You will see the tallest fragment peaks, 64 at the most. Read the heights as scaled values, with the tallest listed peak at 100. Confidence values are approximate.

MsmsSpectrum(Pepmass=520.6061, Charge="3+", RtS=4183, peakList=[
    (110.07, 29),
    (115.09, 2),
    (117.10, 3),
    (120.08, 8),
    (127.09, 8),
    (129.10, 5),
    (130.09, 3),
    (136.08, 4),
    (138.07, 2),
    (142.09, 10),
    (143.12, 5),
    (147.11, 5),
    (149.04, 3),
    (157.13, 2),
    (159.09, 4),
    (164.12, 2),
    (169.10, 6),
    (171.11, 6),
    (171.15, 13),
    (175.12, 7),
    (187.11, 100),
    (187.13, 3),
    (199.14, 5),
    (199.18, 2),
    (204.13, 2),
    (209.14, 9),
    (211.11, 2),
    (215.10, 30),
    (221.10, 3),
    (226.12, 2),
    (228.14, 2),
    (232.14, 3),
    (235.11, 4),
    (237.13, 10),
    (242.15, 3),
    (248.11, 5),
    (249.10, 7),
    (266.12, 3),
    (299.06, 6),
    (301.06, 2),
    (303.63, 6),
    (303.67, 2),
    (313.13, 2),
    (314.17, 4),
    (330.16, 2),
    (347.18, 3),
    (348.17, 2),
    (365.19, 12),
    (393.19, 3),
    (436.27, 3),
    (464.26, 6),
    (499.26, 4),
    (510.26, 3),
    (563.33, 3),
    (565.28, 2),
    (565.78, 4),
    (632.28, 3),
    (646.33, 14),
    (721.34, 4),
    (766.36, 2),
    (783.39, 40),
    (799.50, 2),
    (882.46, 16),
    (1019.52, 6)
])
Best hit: DVVVQHVHFD(-18.01)GLGR (0.85); or something else (0.15)
Mods: dehydration on D10
Elemental formula: C70H106N22O19
Theoretical neutral mass: 1558.8005 Da
Explained intensity: 72%
Backbone bonds with an ion: 9 of 13
Protein's organism: Homo sapiens
Measured neutral mass: 1558.796 Da
Peak assignments: y1 (175.12); y2 (232.14); y5 (499.26); y6 (646.33); y7 (783.39); y8 (882.46); y9 (1019.52); y9++ (510.26); b2 (215.10); b3 (314.17); y7-NH3 (766.36); y10-H2O++ (565.28); y10-NH3++ (565.78); a2 (187.11); int(GL-CO) (143.12); int(GL) (171.11); int(VV-CO) (171.15); int(VV) (199.14); int(HV-CO) (209.14); int(VQ) (228.14); int(HV) (237.13); int(QH) (266.12); int(VQH) (365.19); int(VVQH) (464.26); immonium H (110.07); immonium F (120.08)

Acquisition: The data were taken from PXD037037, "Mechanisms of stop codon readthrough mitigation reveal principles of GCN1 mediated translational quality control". The study covers Caenorhabditis elegans and Homo sapiens. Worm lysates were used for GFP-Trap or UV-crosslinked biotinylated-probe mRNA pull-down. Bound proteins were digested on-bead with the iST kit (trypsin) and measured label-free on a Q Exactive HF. Digestion of the proteins employed trypsin. Setup: Q Exactive HF, HCD.